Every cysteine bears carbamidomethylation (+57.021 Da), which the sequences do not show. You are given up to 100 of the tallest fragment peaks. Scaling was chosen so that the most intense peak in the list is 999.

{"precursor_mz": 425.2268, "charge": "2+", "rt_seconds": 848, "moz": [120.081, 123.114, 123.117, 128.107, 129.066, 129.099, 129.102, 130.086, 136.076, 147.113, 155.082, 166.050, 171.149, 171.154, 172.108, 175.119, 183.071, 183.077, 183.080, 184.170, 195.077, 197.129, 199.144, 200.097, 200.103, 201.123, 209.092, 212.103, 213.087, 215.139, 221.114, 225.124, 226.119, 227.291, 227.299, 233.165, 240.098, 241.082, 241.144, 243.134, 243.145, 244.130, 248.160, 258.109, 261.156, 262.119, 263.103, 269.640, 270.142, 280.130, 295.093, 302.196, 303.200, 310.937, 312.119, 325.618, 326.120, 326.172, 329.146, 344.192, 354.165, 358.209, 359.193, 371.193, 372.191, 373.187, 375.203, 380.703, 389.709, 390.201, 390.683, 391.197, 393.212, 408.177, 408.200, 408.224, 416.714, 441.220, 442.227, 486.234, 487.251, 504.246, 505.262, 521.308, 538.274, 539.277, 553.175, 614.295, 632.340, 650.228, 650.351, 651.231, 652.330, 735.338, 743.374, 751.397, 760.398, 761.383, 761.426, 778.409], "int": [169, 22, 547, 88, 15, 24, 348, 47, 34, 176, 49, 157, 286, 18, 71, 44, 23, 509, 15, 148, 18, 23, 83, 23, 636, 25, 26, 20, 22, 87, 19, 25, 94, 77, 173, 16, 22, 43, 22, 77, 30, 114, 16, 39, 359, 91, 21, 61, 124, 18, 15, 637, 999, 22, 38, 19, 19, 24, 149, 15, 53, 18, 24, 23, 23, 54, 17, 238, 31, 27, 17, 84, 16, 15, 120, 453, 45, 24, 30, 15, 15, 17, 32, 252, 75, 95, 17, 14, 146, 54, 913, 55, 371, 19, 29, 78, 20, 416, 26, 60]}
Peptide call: AQEIFNK (99%)
PTMs: none; Calculated monoisotopic mass: 848.4392 Da; Precursor mass error: -0.2 ppm; Explained intensity: 52%; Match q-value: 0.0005; Protein: Voltage-dependent calcium channel subunit alpha-2/delta-1 (CACNA2D1, P54289); Residues: 369-375; Species: Homo sapiens; Precursor neutral mass: 848.439 Da; Order not shown by the fragments: none
Peak annotations:
immonium F	120.081
y1-H2O	129.102
y1-NH3	130.086
y1	147.113
a2	172.108
b2-NH3	183.077
b2	200.103
int. EI-CO	215.139
int. EI-H2O	225.124
int. QE-H2O	240.098
int. EI	243.134
y2-H2O	243.145
y2-NH3	244.130
int. QE	258.109
y2	261.156
int. FN	262.119
b3-NH3	312.119
b3	329.146
int. QEI	371.193
int. EIF-H2O	372.191
int. IFN	375.203
y6-H2O++	380.703
y6++	389.709
int. EIF	390.201
y3-NH3	391.197
y3	408.224
prec-NH3++	416.714
b4	442.227
int. EIFN	504.246
y4	521.308
y5-H2O	632.340
y5	650.351
y6-H2O	760.398
y6-NH3	761.383
y6	778.409

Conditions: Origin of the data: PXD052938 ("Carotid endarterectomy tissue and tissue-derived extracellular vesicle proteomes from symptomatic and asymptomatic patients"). This sample is of Homo sapiens origin. Digestion: trypsin. Instrument: Orbitrap Exploris 480, HCD.